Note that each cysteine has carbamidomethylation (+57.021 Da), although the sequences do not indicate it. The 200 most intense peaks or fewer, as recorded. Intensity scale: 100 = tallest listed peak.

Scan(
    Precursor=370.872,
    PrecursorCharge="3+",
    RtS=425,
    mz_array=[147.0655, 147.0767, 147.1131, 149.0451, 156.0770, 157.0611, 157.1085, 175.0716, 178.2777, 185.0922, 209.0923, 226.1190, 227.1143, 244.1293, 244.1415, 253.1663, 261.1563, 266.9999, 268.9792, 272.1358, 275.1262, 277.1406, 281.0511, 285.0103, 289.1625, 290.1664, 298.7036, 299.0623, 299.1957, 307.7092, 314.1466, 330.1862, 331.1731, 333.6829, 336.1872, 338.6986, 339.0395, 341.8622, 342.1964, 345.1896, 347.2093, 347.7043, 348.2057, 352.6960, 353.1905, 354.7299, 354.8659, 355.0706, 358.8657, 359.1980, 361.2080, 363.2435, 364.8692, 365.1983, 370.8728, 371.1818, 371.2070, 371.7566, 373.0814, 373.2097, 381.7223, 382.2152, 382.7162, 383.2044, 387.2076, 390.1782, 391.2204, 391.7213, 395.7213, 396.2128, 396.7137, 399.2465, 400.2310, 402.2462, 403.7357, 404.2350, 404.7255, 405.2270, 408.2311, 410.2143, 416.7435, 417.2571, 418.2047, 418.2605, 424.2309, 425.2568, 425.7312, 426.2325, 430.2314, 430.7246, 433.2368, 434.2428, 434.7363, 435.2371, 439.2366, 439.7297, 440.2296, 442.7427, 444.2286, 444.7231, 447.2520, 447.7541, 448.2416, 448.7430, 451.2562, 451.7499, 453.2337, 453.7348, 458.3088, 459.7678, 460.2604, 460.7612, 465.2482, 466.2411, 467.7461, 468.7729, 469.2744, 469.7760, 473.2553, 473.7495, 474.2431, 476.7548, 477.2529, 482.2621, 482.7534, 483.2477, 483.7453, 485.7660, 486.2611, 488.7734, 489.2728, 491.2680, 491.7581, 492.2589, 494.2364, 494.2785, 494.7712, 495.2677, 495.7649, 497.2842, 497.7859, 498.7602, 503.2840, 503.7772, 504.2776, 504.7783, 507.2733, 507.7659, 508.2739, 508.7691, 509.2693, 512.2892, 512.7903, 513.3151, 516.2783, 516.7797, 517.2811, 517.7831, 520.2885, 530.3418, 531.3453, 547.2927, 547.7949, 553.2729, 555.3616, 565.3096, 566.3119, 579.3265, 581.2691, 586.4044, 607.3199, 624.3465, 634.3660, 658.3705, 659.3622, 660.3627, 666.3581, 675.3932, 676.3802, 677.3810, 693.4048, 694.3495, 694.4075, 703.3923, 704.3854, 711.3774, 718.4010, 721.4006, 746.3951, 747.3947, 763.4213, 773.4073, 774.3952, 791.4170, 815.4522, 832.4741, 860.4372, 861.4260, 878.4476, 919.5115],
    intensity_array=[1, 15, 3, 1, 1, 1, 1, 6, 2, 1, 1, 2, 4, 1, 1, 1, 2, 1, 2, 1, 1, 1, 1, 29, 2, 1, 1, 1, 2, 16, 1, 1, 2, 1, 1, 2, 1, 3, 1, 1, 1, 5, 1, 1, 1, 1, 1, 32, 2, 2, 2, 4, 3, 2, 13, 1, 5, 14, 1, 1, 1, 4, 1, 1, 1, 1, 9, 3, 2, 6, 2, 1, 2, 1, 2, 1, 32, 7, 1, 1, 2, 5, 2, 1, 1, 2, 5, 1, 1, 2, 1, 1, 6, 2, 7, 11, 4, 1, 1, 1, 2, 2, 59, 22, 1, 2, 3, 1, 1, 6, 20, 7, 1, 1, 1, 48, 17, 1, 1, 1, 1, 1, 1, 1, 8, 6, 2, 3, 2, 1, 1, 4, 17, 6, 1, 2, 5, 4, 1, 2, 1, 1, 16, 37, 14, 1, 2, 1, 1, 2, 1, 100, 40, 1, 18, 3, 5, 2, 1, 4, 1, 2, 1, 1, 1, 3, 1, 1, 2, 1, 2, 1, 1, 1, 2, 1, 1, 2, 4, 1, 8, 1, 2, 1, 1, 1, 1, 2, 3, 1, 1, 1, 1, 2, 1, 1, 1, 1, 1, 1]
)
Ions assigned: y1 at 147.1131; y2 at 261.1563; y3 at 417.2571; y4 at 530.3418; y5 at 693.4048; y5(2+) at 347.2093; y6(2+) at 425.2568; y7(2+) at 468.7729; y8(2+) at 512.2892; y8(3+) at 341.8622; b2 at 175.0716; b4 at 418.2047; b5 at 581.2691; b6 at 694.3495; b7(2+) at 425.7312; b8(2+) at 482.7534; y2-17 at 244.1293; y3-18 at 399.2465; y3-17 at 400.2310; y4-17 at 513.3151; y5-17 at 676.3802; y6-17 at 832.4741; y6-17(2+) at 416.7435; y7-17 at 919.5115; y7-18(2+) at 459.7678; y7-17(2+) at 460.2604; y8-18(2+) at 503.2840; y8-17(2+) at 503.7772; b2-18 at 157.0611; b8-18(2+) at 473.7495; b8-17(2+) at 474.2431; a2 at 147.0767; a5 at 553.2729; a6 at 666.3581; p-18(3+) at 364.8692; p-17(3+) at 365.1983; p(3+) at 370.8728; SR internal at 244.1415; SSR internal at 331.1731; SSRY internal at 494.2364; SRYL internal at 520.2885; y8(3+) isotope at 342.1964; p(3+) isotope at 371.2070; y3 isotope at 418.2605; b7(2+) isotope at 426.2325; y7-17(2+) isotope at 460.7612; y7(2+) isotope at 469.2744; y7(2+) 2nd isotope at 469.7760; y8-17(2+) isotope at 504.2776; y8-17(2+) 2nd isotope at 504.7783; y8(2+) isotope at 512.7903; y4 isotope at 531.3453; y5-17 isotope at 677.3810; y5 isotope at 694.4075
Proposed peptide: SSSRYLRNK, almost certain
Mods: none | Molecular formula: C46H79N17O15 | Matched intensity: 47% | Backbone bonds with an ion: 8 of 8 | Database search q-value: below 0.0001 | Protein: NADH dehydrogenase [ubiquinone] 1 alpha subcomplex subunit 9, mitochondrial (NDUFA9, Q16795) | Protein positions: 176-184 | Taxon: Homo sapiens | Precursor neutral mass: 1109.594 Da

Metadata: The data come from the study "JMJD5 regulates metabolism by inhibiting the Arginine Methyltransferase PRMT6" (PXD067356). Species in the dataset: Homo sapiens and Mus musculus. Sample conditions: genotype: JMJD5 wild type. Digestion: trypsin. Instrument: Orbitrap Fusion Lumos (fragmentation by HCD).